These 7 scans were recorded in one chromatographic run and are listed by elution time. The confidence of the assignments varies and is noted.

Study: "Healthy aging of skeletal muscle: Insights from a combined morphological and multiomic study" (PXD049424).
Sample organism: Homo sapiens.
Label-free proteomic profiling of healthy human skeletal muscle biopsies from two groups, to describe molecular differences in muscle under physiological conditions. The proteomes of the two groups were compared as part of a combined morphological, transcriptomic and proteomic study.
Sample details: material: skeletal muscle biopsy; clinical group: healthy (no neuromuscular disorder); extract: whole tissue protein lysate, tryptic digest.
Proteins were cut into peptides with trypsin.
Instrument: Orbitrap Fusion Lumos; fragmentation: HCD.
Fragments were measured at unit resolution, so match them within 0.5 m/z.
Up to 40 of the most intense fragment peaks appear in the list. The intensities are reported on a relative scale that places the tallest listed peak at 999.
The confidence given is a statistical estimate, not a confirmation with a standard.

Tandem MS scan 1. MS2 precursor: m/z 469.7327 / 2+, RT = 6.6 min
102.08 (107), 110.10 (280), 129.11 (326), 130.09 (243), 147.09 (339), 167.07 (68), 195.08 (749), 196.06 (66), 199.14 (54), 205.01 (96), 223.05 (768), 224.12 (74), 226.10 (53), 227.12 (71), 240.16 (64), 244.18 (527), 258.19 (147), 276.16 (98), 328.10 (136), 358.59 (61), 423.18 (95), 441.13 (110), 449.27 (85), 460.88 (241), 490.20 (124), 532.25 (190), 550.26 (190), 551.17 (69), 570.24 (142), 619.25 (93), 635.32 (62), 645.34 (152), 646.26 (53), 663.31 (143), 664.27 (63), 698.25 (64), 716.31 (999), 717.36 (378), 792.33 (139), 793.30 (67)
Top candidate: [Formyl]-GHPETLEK
Confidence: 0.85
Other candidates: nothing close
Monoisotopic mass: 937.4505 Da
Matched intensity: 76%
Peak labels: {"H immonium": 110.10, "y_1-H2O": 129.11, "y_1": 147.09, "a_2": 195.08, "b_2-H2O": 205.01, "b_2": 223.05, "y_2-H2O": 258.19, "y_2": 276.16, "y_6^2": 358.59, "b_4": 449.27, "precursor-H2O^2": 460.88, "y_4": 490.20, "b_5-H2O": 532.25, "b_5": 550.26, "b_5 M+1": 551.17, "y_5": 619.25, "a_6": 635.32, "b_6-H2O": 645.34, "b_6": 663.31, "b_6 M+1": 664.27, "y_6-H2O": 698.25, "y_6": 716.31, "y_6 M+1": 717.36, "b_7": 792.33, "b_7 M+1": 793.30}

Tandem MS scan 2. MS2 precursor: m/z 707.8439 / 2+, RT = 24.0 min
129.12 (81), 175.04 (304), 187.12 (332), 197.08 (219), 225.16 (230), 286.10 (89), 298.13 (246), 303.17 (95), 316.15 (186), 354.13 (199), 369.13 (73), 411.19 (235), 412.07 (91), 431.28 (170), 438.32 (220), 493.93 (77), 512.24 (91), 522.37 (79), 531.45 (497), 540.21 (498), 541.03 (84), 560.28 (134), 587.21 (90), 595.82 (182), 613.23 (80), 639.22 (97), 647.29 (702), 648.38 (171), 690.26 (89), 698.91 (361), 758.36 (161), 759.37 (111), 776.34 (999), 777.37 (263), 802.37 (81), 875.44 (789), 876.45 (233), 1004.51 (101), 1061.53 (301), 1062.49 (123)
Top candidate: E[Dehydrated]LEGEVESEQKR
Confidence: 0.80
Other candidates: ELE[Dehydrated]GEVESEQKR, 0.10
Peak labels (top candidate): {"y_1": 175.04, "a_2": 197.08, "b_2": 225.16, "y_2-NH3": 286.10, "y_2": 303.17, "b_3": 354.13, "b_4": 411.19, "b_4 M+1": 412.07, "y_3": 431.28, "y_7^2": 438.32, "y_8-H2O^2": 493.93, "a_5": 512.24, "y_9^2": 531.45, "b_5": 540.21, "b_5 M+1": 541.03, "y_4": 560.28, "y_10^2": 595.82, "b_6": 639.22, "y_5": 647.29, "y_5 M+1": 648.38, "precursor-H2O^2": 698.91, "y_6-H2O": 758.36, "y_6": 776.34, "y_6 M+1": 777.37, "y_7": 875.44, "y_7 M+1": 876.45, "y_8": 1004.51, "y_9": 1061.53, "y_9 M+1": 1062.49}

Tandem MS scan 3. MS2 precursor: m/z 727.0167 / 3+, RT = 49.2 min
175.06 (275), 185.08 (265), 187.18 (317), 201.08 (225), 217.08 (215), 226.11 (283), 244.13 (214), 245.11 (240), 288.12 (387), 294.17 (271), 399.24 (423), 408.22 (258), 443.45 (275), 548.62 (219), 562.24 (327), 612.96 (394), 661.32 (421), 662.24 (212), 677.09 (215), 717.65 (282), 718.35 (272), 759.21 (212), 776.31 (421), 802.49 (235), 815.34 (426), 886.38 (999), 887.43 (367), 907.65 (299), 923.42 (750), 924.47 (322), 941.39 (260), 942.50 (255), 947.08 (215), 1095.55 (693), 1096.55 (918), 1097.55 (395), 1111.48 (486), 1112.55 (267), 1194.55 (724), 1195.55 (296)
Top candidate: RGTGGVDTAAVGS[Formyl]VFDVSNADR
Confidence: 0.35
Other candidates: nothing close
Peak labels: {"y_1": 175.06, "b_9^2": 408.22, "y_5": 562.24, "y_6": 661.32, "y_6 M+1": 662.24, "y_14^2": 718.35, "y_7": 776.31, "b_9": 815.34, "b_10": 886.38, "b_10 M+1": 887.43, "y_8": 923.42, "y_8 M+1": 924.47, "y_11": 1194.55, "y_11 M+1": 1195.55}

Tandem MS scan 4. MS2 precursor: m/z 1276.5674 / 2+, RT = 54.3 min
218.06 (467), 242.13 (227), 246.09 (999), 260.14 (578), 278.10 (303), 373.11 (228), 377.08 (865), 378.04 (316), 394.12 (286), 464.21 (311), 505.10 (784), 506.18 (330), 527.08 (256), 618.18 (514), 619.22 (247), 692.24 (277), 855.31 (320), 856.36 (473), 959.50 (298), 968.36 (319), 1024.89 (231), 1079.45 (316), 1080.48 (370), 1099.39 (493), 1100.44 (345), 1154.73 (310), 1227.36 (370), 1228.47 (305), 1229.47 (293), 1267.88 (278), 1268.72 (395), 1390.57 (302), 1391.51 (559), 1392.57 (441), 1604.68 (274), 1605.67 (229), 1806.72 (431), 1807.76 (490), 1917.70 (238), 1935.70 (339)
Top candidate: NMMQIQSDN[Deamidated]VYKEDYNNWMK
Confidence: 0.40
Other candidates: NMMQIQSDNVYKEDYNN[Deamidated]WMK, 0.25; NMMQIQSDNVYKEDYN[Deamidated]NWMK, 0.20
Protein's organism: Homo sapiens
Peak labels (top candidate): {"a_2": 218.06, "b_2": 246.09, "y_2-H2O": 260.14, "y_2": 278.10, "b_3": 377.08, "b_3 M+1": 378.04, "y_3": 464.21, "b_4": 505.10, "b_4 M+1": 506.18, "b_5": 618.18, "b_5 M+1": 619.22, "y_5": 692.24, "y_6": 855.31, "y_15^2": 968.36, "y_16^2": 1024.89, "y_8": 1099.39, "y_8 M+1": 1100.44, "y_9": 1227.36, "y_9 M+1": 1228.47, "y_10": 1390.57, "y_12": 1604.68, "y_12 M+1": 1605.67, "y_14": 1806.72, "y_14 M+1": 1807.76, "y_15-NH3": 1917.70}

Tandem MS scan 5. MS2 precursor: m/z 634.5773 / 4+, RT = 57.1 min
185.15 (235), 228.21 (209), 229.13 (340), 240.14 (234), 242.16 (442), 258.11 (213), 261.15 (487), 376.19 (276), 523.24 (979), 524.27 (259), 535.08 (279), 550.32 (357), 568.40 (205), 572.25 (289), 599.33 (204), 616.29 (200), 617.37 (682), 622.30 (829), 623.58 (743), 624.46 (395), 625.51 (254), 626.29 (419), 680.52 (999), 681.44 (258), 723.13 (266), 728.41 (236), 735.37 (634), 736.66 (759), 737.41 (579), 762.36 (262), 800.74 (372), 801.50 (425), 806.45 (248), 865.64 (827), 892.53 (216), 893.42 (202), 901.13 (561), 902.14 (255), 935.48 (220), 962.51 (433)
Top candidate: NNIDKLEGD[Dehydrated]HQLIQEALVFDNK
Confidence: 0.50
Other candidates: NNIDKLE[Dehydrated]GDHQLIQEALVFDNK, 0.20; NNID[Dehydrated]KLEGDHQLIQEALVFDNK, 0.15
Protein's organism: Homo sapiens
Peak labels (top candidate): {"b_2": 229.13, "y_2": 261.15, "y_3": 376.19, "y_4": 523.24, "y_4 M+1": 524.27, "y_5": 622.30, "b_11^2": 623.58, "b_12^2": 680.52, "y_6": 735.37, "b_13^2": 736.66, "b_14^2": 800.74, "y_7": 806.45, "b_15^2": 865.64, "b_16^2": 901.13, "y_8": 935.48}

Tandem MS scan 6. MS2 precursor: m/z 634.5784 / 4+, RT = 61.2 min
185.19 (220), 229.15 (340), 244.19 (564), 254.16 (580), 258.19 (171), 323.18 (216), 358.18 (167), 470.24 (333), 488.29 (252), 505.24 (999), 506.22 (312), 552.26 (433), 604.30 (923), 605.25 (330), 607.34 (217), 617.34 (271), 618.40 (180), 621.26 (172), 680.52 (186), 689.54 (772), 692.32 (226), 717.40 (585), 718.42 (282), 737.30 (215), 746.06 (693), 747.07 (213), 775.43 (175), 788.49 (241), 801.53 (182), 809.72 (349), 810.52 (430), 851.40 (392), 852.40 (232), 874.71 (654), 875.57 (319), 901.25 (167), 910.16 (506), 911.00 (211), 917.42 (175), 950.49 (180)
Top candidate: NNIDKLEGDHQLIQEALVFD[Dehydrated]NK
Confidence: 0.40
Other candidates: nothing close
Peak labels: {"b_2": 229.15, "y_2-NH3": 244.19, "y_3": 358.18, "y_4-NH3": 488.29, "y_4": 505.24, "y_4 M+1": 506.22, "y_5": 604.30, "y_5 M+1": 605.25, "b_16^3 or y_16-H2O^3": 607.34, "b_12^2": 689.54, "y_6": 717.40, "y_6 M+1": 718.42, "b_13^2": 746.06, "y_7": 788.49, "b_14^2": 809.72, "b_15^2": 874.71, "b_16^2": 910.16, "y_8": 917.42}

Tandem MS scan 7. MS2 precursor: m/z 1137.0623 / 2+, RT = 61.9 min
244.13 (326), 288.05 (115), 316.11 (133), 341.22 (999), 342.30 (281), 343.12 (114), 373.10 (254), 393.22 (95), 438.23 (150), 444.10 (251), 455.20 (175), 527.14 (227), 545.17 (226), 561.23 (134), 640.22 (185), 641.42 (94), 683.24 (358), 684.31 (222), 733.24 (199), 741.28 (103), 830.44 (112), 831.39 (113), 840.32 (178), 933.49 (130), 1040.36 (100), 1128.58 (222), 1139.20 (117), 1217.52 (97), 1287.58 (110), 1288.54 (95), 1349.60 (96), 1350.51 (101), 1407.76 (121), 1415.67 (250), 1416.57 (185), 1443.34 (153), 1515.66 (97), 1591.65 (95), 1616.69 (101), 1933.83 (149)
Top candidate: [Formyl]-TEGGATLTVKDDQVFPMNPPK
Confidence: 0.85
Other candidates: nothing close
Monoisotopic mass: 2272.1045 Da
Matched intensity: 62%
Protein's organism: Homo sapiens
Peak labels: {"y_2": 244.13, "a_3": 288.05, "b_3": 316.11, "y_3": 341.22, "b_4": 373.10, "y_4-NH3": 438.23, "b_5": 444.10, "y_4": 455.20, "b_6-H2O": 527.14, "b_6": 545.17, "b_7-H2O": 640.22, "b_7-H2O M+1": 641.42, "y_6": 683.24, "b_8-H2O": 741.28, "y_7": 830.44, "b_9-H2O": 840.32, "y_11": 1287.58, "y_11 M+1": 1288.54, "y_12": 1415.67, "y_12 M+1": 1416.57}